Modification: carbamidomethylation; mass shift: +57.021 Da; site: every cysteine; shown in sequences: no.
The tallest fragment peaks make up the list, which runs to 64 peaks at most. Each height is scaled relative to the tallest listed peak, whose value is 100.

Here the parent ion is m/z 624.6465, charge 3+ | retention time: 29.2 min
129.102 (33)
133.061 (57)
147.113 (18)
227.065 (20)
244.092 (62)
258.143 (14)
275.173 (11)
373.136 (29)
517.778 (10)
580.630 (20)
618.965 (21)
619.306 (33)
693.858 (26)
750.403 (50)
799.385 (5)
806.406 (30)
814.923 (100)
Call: DQELNRQQQEKAEQK
Probability correct: 90%
Mods: none
Calculated monoisotopic mass: 1870.9133 Da
Precursor mass error: +2.3 ppm
Cleavages seen: 5 of 14
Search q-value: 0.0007
Source protein: Nucleoprotein/polynucleotide-associated enzyme (PP_1658, Q88MB6)
Organism: Pseudomonas putida
Measured neutral mass: 1870.918 Da
Order not fixed by the main ion series: D1-Q2, N5-E13
Annotation:
147.113	y1
275.173	y2
693.858	y11(2+)
750.403	y12(2+)
814.923	y13(2+)
244.092	b2
373.136	b3
799.385	b13(2+)
129.102	y1-18
258.143	y2-17
806.406	y13-17(2+)
227.065	b2-17

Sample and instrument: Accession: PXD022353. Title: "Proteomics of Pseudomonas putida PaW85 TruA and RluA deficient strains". The specimen is from Pseudomonas putida KT2440. Recorded for this sample: strain: PaW85 (KT2440 isogenic); material: whole cells; genotype: truA deletion; medium: M9 glucose + casamino acids; time: mid-log phase. Digestion: trypsin. Acquisition instrument: LTQ Orbitrap XL.